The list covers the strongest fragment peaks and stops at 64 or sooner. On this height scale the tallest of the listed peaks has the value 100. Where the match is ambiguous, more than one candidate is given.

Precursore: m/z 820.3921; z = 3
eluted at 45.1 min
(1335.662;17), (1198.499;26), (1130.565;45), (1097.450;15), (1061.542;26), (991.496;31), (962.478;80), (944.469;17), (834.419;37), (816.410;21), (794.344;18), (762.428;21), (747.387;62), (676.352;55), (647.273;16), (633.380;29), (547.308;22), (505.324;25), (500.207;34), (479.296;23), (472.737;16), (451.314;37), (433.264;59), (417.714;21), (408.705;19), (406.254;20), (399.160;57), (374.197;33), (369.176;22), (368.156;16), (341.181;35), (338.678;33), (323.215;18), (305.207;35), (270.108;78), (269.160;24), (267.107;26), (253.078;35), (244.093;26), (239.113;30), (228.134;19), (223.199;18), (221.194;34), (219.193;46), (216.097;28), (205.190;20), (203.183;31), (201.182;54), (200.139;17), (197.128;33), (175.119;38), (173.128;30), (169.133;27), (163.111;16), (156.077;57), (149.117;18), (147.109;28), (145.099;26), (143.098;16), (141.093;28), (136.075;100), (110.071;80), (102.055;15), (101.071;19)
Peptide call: [+304.2054]-QNEASQVSITSTDFFTHEN
Confidence in the match: 99%
Alternatives: none
Calculated mass: 2458.1555 Da
Matched intensity: 36%
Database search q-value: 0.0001
Measured neutral mass: 2458.154 Da
Cleavage: one end was not made by the enzyme
Stretches of unproven order: S8-I9, S11-D13, H17-N19
Ions assigned:
Q immonium: 101.07
E immonium: 102.06
H immonium: 110.07
y2-H2O: 244.09
int THE: 368.16
y3: 399.16
b1: 433.26
y4: 500.21
b2: 547.31
y5: 647.27
b3: 676.35
b4: 747.39
y6: 794.34
b5-H2O: 816.41
b5: 834.42
b6-H2O: 944.47
b6: 962.48
b7: 1061.54
y9: 1097.45
b8-H2O: 1130.57
y10: 1198.50

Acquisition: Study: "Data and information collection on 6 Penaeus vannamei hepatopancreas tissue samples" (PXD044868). Organism(s): Penaeus vannamei. Sample conditions: material: hepatopancreas; treatment: white spot syndrome virus infection; time: 12 h post infection. The protease used was trypsin. MS instrument: Q Exactive HF.